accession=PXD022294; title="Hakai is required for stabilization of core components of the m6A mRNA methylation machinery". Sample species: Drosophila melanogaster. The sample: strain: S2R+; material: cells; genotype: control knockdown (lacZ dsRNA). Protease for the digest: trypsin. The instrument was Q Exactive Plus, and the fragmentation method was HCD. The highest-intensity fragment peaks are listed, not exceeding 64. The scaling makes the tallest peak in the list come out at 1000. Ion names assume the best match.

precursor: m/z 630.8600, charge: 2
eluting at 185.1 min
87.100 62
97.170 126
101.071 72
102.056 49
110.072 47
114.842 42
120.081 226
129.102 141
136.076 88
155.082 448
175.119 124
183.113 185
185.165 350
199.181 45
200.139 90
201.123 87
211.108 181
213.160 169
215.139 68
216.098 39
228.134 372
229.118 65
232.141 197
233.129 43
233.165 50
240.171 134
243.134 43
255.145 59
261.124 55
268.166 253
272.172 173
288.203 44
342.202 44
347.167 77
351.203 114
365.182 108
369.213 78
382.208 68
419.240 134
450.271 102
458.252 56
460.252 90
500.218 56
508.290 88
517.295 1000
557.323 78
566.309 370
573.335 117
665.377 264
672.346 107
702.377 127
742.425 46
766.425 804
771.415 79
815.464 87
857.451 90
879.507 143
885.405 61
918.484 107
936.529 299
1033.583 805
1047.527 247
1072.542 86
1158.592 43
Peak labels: 175.12 -> y1 | 272.17 -> y2 | 419.24 -> y3 | 566.31 -> y4 | 665.38 -> y5 | 766.43 -> y6 | 879.51 -> y7 | 936.53 -> y8 | 1033.58 -> y9 | 517.30 -> y9 2+ | 228.13 -> b2 | 382.21 -> b4 | 255.15 -> y2-NH3 | 460.25 -> y8-NH3 2+ | 508.29 -> y9-H2O 2+ | 211.11 -> b2-NH3 | 365.18 -> b4-NH3 | 200.14 -> a2 | 155.08 -> int. PG | 183.11 -> int. TV-H2O | 201.12 -> int. TV | 215.14 -> int. IT | 268.17 -> int. PGI | 369.21 -> int. PGIT | 120.08 -> imm F
Match: LNPGITVFFPR
Match confidence: 0.99
Precursor error: +2.2 ppm
Intensity explained: 65%
Cleavages seen: 9 of 10
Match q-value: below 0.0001
Measured neutral mass: 1259.705 Da
Residues whose order the peaks leave open: L1-N2